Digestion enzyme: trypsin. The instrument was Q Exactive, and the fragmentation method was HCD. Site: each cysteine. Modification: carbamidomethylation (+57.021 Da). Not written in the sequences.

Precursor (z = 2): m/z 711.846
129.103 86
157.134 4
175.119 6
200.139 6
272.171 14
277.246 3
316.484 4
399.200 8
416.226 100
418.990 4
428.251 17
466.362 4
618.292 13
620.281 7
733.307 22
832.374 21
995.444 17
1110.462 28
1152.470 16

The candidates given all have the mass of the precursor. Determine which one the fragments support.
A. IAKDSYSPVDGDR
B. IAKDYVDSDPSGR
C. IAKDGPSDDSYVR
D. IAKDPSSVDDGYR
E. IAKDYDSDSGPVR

B fits best.

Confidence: 0.99
Matched peaks:
175.119,y1
416.226,y4
618.292,y6
733.307,y7
832.374,y8
995.444,y9
1110.462,y10
428.251,b4
399.200,y4-NH3
157.134,a2
200.139,int AK